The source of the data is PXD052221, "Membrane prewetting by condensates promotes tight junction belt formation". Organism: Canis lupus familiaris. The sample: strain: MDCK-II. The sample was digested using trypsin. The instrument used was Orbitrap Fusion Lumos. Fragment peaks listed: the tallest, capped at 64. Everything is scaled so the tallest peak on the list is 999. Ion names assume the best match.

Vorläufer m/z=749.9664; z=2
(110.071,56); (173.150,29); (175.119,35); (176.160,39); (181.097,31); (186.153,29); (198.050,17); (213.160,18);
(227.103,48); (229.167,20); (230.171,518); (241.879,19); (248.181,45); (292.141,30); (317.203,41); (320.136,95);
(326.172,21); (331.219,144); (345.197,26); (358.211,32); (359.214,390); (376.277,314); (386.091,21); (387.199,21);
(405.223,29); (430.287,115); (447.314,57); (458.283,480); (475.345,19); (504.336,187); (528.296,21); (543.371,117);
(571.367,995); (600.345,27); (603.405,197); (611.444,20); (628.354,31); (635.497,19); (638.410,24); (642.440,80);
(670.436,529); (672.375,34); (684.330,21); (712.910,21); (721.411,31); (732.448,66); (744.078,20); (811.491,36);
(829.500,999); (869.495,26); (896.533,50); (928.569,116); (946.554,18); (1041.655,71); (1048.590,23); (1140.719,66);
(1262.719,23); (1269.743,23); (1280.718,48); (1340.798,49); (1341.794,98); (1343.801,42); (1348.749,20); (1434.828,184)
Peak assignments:
mz,ion
376.277,y1+ +K(tmt)
447.314,y2+ +A
504.336,y3+ +G
603.405,y4+ +V
732.448,y5+ +E
829.500,y6+ +P
928.569,y7+ +V
1041.655,y8+ +L
1140.719,y9+ +V
359.214,b1+ +(tmt)-E
458.283,b2+ +V
571.367,b3+ +L
670.436,b4+ +V
896.533,b6+ +PE
358.211,y5-NH3++
811.491,y6-H2O+
331.219,a1+
430.287,a2+
543.371,a3+
642.440,a4+
213.160,internal VL
227.103,internal PE
326.172,internal VPE
230.171,cleaved tag
First choice: (tmt)-EVLVPEVGAK(tmt) 0.99
PTMs: a TMT 6/10/11-plex tag on the N-terminus and a TMT 6/10/11-plex tag on K10
Formula: C63[13C]8H121N13[15N]2O19
Calculated monoisotopic mass: 1497.9172 Da
Precursor mass error: +0.7 ppm
Intensity explained: 80%
Bonds covered: 9 of 9
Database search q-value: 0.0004
Precursor neutral mass: 1497.918 Da